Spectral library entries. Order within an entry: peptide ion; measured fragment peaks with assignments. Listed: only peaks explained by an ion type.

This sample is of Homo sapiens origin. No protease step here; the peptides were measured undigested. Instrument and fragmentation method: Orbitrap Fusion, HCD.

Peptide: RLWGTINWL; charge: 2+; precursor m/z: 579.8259
[86.096, 72] = immonium L/I,[132.102, 22] = y1+,[159.091, 73] = immonium W,[318.182, 13] = y2+,[456.273, 10] = b3+
[505.768, 16] = b8-NH3++,[513.294, 8] = b4+,[514.278, 32] = b8++,[571.312, 19] = parent-NH3++,[586.348, 10] = a5+
[614.341, 22] = b5+,[699.428, 12] = a6+,[727.424, 26] = b6+,[813.479, 10] = a7+,[841.469, 100] = b7+
[1027.547, 13] = b8+
Probability correct: 0.99

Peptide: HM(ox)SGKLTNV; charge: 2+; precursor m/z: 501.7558
[84.081, 9] = immonium K-NH3,[86.096, 23] = immonium L/I,[87.055, 3] = immonium N,[110.071, 100] = immonium H,[118.086, 2] = y1+
[186.124, 10] = internal GK,[187.144, 2] = internal LT-CO,[215.103, 10] = y2-NH3+,[215.139, 2] = internal LT,[216.098, 8] = internal TN
[221.103, 23] = b2-CH4SO+,[232.129, 10] = y2+,[235.075, 4] = internal M(ox)S,[273.156, 3] = internal SGK,[285.102, 18] = b2+
[292.097, 2] = internal M(ox)SG,[316.151, 2] = y3-NH3+,[326.666, 3] = b6-H2O++,[333.177, 3] = y3+,[365.157, 3] = b4-CH4SO+
[372.133, 2] = b3+,[377.190, 4] = b7-H2O++,[386.195, 4] = b7++,[386.240, 6] = internal SGKL,[420.191, 2] = internal M(ox)SGK
[429.155, 5] = b4+,[434.703, 4] = b8-NH3++,[443.216, 3] = b8++,[469.756, 35] = parent-CH4SO++,[492.751, 6] = parent-H2O++
[493.249, 11] = b5-CH4SO+,[557.250, 6] = b5+,[606.335, 2] = b6-CH4SO+,[631.376, 2] = y6+,[642.339, 2] = a6+
[652.322, 4] = b6-H2O+,[670.333, 2] = b6+,[707.383, 4] = b7-CH4SO+,[718.408, 15] = y7+,[753.371, 3] = b7-H2O+
[771.379, 3] = b7+,[801.445, 6] = y8-CH4SO+,[865.443, 11] = y8+
Probability correct: 0.99

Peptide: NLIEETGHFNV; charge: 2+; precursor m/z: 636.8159
[87.055, 2] = a1+,[102.055, 2] = immonium E,[110.071, 21] = immonium H,[118.086, 2] = y1+,[120.081, 5] = immonium F
[167.093, 6] = internal GH-CO,[195.088, 7] = internal GH,[199.181, 4] = internal LI-CO,[200.140, 100] = a2+,[211.108, 2] = b2-NH3+
[215.139, 4] = internal IE-CO,[227.176, 2] = internal LI,[228.135, 51] = b2+,[232.130, 4] = y2+,[243.134, 6] = internal IE
[257.140, 4] = internal HF-CO,[262.119, 3] = internal FN,[285.135, 6] = internal HF,[296.136, 5] = internal TGH,[313.223, 2] = a3+
[323.208, 3] = b3-H2O+,[324.192, 2] = b3-NH3+,[341.219, 36] = b3+,[342.156, 3] = internal GHF,[379.198, 3] = y3+
[425.178, 3] = internal ETGH,[443.205, 3] = internal TGHF,[470.261, 7] = b4+,[516.258, 7] = y4+,[523.252, 5] = y9++
[573.279, 11] = y5+,[578.277, 24] = b10++,[599.305, 4] = b5+,[627.810, 11] = parent-H2O++,[628.304, 27] = parent-NH3++
[657.301, 2] = y6-NH3+,[674.326, 13] = y6+,[700.353, 3] = b6+,[785.359, 5] = y7-H2O+,[803.369, 16] = y7+
[894.431, 3] = b8+,[914.401, 12] = y8-H2O+,[932.412, 70] = y8+,[1027.485, 4] = y9-H2O+,[1028.472, 6] = y9-NH3+
[1041.499, 5] = b9+,[1045.495, 64] = y9+,[1155.541, 2] = b10+
Probability correct: 0.99

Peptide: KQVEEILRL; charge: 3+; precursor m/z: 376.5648
[84.045, 29] = immonium E-H2O,[84.081, 35] = immonium K-NH3,[86.097, 74] = immonium L/I,[101.072, 1] = immonium Q,[101.108, 2] = a1+
[102.056, 26] = immonium E,[112.088, 3] = immonium R-NH3,[120.082, 2] = b2-H2O++,[132.103, 3] = y1+,[200.141, 2] = internal QV-CO
[201.125, 1] = internal VE-CO,[201.149, 2] = y3++,[228.137, 3] = internal QV,[229.120, 2] = internal VE,[239.153, 6] = b2-H2O+
[240.137, 7] = b2-NH3+,[241.084, 6] = internal EE-H2O,[243.141, 2] = b4++,[257.164, 6] = b2+,[257.692, 6] = y4++
[259.095, 2] = internal EE,[270.196, 4] = y2-H2O+,[271.179, 11] = y2-NH3+,[288.206, 45] = y2+,[298.659, 1] = b5-H2O++
[307.665, 2] = b5++,[328.238, 1] = a3+,[338.222, 5] = b3-H2O+,[339.170, 1] = internal QVE-H2O,[339.206, 4] = b3-NH3+
[356.233, 17] = b3+,[357.181, 2] = internal QVE,[358.165, 2] = internal VEE,[370.566, 2] = parent-H2O+++,[383.281, 1] = y3-H2O+
[384.265, 2] = y3-NH3+,[401.292, 100] = y3+,[467.266, 4] = b4-H2O+,[468.253, 2] = b4-NH3+,[485.277, 15] = b4+
[498.800, 2] = b8++,[512.325, 3] = internal EILR,[514.377, 35] = y4+,[596.311, 9] = b5-H2O+,[614.322, 46] = b5+
[625.411, 6] = y5-H2O+,[643.421, 16] = y5+,[727.407, 4] = b6+,[754.453, 2] = y6-H2O+
Probability correct: 0.99

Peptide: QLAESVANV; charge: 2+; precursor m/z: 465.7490
[84.044, 21] = immonium E-H2O,[86.096, 100] = immonium L/I,[87.055, 21] = immonium N,[101.071, 15] = a1+,[102.055, 13] = immonium E
[118.086, 51] = y1+,[214.119, 4] = y2-H2O+,[214.155, 10] = a2+,[215.103, 13] = y2-NH3+,[224.139, 5] = b2-H2O+
[232.129, 24] = y2+,[242.150, 12] = b2+,[285.156, 11] = y3-H2O+,[286.140, 5] = y3-NH3+,[296.161, 8] = b3-NH3+
[303.167, 5] = y3+,[313.187, 7] = b3+,[424.221, 5] = b4-H2O+,[442.231, 5] = b4+,[456.743, 14] = parent-H2O++
[457.237, 12] = parent-NH3++,[511.251, 10] = b5-H2O+,[529.264, 7] = b5+,[610.320, 15] = b6-H2O+,[628.330, 19] = b6+
[681.356, 8] = b7-H2O+,[699.366, 16] = b7+,[795.400, 6] = b8-H2O+,[796.387, 14] = b8-NH3+,[813.411, 15] = b8+
Probability correct: 0.99

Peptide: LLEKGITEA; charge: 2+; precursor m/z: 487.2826
[84.044, 7] = immonium E-H2O,[84.081, 17] = immonium K-NH3,[86.096, 100] = immonium L/I,[90.055, 13] = y1+,[102.055, 10] = immonium E
[143.118, 3] = internal GI-CO,[171.113, 3] = internal GI,[199.181, 49] = a2+,[201.087, 14] = y2-H2O+,[203.103, 2] = internal TE-CO
[219.098, 3] = y2+,[227.176, 26] = b2+,[231.098, 6] = internal TE,[240.135, 6] = internal EK-H2O,[258.145, 2] = internal EK
[297.156, 3] = internal EKG-H2O,[299.208, 2] = internal KGI,[315.166, 5] = internal EKG,[320.145, 4] = y3+,[400.256, 3] = internal KGIT
[428.250, 6] = internal LEKG,[433.753, 4] = b8-H2O++,[442.758, 11] = b8++,[478.279, 6] = parent-H2O++,[541.335, 3] = b5+
[618.346, 5] = y6+,[654.419, 8] = b6+,[729.381, 4] = y7-H2O+,[737.451, 2] = b7-H2O+,[747.394, 39] = y7+
[755.465, 10] = b7+,[860.479, 8] = y8+,[884.508, 9] = b8+
Probability correct: 0.99